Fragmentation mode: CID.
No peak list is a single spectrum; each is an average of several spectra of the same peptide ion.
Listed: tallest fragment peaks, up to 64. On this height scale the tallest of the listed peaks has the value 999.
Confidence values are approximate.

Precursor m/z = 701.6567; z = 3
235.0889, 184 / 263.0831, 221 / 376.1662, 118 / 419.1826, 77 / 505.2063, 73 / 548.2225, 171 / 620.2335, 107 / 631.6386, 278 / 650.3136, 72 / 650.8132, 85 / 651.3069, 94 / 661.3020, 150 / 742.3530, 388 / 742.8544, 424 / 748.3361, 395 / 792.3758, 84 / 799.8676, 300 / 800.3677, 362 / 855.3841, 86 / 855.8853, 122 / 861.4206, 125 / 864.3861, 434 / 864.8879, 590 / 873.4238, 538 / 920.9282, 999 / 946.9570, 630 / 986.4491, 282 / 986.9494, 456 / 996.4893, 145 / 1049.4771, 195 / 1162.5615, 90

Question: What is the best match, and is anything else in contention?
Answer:
- MMLEDPSHLGMISLEEDR, 99%

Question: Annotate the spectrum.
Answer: 235.0889 -> a2; 263.0831 -> b2; 376.1662 -> b3; 419.1826 -> y3; 505.2063 -> b4; 548.2225 -> y4; 620.2335 -> b5; 650.3136 -> y11^2; 650.8132 -> y11^2 isotope; 651.3069 -> y11^2 2nd isotope; 661.3020 -> y5; 742.3530 -> y13^2; 742.8544 -> y13^2 isotope; 748.3361 -> y6; 799.8676 -> y14^2; 800.3677 -> y14^2 isotope; 855.3841 -> y15-H2O^2; 855.8853 -> y15-H2O^2 isotope; 861.4206 -> y7; 864.3861 -> y15^2; 864.8879 -> y15^2 isotope; 920.9282 -> y16^2; 986.4491 -> y17^2; 986.9494 -> y17^2 isotope; 1049.4771 -> y9; 1162.5615 -> y10

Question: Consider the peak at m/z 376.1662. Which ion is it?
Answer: The ion b3 gives the peak at m/z 376.1662; it corresponds to the first 3 residues (MML), charge 1+.

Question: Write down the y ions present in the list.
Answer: y3, y4, y5, y6, y7, y9, y10, y11, y13, y14, y15, y16 and y17.

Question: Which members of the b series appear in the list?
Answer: b2, b3, b4 and b5.

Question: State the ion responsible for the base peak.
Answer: The peak at m/z 920.9282 is y16^2: the last 16 residues (LEDPSHLGMISLEEDR), charge 2+.